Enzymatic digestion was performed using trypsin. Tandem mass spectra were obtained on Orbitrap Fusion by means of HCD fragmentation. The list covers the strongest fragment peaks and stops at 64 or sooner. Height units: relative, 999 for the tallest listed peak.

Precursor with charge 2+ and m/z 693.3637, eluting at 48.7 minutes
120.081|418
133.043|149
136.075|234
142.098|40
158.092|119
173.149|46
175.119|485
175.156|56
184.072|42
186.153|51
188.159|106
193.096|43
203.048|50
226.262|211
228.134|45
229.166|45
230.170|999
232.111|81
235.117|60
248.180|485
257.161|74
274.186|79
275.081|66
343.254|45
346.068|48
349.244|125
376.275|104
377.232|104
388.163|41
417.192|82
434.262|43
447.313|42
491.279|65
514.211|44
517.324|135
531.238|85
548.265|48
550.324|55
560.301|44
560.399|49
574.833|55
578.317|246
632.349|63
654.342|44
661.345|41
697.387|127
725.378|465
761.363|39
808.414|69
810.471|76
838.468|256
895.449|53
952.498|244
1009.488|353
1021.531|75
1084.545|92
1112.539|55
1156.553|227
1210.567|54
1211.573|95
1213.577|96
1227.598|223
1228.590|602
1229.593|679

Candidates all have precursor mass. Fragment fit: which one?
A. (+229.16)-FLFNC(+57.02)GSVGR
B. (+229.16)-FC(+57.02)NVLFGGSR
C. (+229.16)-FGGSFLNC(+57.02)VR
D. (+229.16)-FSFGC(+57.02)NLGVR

Best fit: C
Matching b and y ions: 3 for A, 3 for B, 15 for C and 5 for D.

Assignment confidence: 99%
Labelled peaks: [(175.12, "y1"), (274.19, "y2"), (548.27, "y4"), (661.35, "y5"), (808.41, "y6"), (895.45, "y7"), (1009.49, "y9"), (377.23, "b1"), (434.26, "b2"), (491.28, "b3"), (578.32, "b4"), (725.38, "b5"), (838.47, "b6"), (952.50, "b7"), (1112.54, "b8"), (158.09, "y1-NH3"), (257.16, "y2-NH3"), (417.19, "y3-NH3"), (531.24, "y4-NH3"), (560.30, "b4-H2O"), (349.24, "a1"), (697.39, "a5"), (810.47, "a6"), (1084.55, "a8"), (388.16, "internal LNC(+57.02)"), (120.08, "imm. F"), (133.04, "imm. C(cam)"), (230.17, "cleaved tag")]